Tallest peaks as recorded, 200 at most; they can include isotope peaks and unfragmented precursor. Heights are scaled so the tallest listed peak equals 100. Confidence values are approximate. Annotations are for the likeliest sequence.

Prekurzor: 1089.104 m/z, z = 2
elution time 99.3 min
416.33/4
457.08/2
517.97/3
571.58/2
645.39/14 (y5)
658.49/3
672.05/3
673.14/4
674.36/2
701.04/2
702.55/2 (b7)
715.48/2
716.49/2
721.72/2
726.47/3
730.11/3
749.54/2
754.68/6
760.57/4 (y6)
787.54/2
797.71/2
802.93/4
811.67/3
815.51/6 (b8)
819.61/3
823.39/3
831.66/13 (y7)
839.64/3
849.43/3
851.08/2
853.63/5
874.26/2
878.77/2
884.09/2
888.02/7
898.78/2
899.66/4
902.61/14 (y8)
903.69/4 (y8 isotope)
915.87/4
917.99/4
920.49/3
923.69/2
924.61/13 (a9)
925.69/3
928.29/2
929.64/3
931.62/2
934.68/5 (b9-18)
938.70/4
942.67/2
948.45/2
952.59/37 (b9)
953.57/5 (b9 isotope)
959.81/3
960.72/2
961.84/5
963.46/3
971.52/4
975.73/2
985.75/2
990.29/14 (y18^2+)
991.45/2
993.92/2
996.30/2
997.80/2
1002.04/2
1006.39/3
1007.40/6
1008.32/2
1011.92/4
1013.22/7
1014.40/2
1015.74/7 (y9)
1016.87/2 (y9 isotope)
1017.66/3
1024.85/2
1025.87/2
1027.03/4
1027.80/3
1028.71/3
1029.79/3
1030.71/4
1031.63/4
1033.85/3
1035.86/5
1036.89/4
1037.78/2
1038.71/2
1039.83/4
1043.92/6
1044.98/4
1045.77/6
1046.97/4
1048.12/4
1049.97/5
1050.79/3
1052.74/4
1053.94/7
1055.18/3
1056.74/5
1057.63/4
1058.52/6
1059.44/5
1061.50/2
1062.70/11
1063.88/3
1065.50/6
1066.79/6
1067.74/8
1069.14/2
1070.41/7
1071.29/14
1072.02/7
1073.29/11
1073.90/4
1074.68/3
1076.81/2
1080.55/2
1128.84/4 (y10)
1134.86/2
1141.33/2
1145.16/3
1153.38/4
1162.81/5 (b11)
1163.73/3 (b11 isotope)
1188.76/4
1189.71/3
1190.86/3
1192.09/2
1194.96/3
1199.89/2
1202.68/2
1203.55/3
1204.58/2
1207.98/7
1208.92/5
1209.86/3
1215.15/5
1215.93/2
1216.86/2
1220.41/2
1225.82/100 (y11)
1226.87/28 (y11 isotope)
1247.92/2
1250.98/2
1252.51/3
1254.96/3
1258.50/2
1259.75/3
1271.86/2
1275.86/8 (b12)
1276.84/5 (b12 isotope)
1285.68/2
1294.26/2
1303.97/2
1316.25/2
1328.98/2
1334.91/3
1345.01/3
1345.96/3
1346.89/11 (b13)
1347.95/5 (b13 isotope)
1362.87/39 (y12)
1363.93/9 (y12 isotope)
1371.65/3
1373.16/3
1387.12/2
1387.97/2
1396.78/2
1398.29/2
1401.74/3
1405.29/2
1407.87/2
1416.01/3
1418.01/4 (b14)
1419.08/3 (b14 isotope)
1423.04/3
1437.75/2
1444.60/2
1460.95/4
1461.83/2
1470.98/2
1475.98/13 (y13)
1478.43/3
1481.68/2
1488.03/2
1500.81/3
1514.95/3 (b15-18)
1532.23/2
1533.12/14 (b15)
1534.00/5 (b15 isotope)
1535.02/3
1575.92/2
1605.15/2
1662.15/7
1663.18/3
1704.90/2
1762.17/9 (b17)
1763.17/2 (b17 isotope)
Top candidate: VVGFIGELHPILAADNDLKR (high)
Cleavages seen: 11 of 19
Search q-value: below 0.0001
From protein: Phenylalanine--tRNA ligase beta subunit (pheT, A0A0H3K7K4)
Neutral mass: 2176.193 Da
Order taken from the database: G3-E7, N16-D17, L18-R20

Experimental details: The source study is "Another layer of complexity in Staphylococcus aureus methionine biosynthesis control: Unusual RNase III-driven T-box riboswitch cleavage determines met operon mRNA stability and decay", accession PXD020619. Sample organism: Staphylococcus aureus subsp. aureus str. Newman. Sample details: strain: Newman; material: cells; medium: chemically defined medium without methionine; treatment: methionine addition after methionine deprivation; dose: 10 mM methionine; time: 60 min after methionine addition; method: Orbitrap Elite, label-free. Digestion: trypsin. For these spectra the fragmentation method was CID. Expect fragment mass errors of up to 0.5 m/z.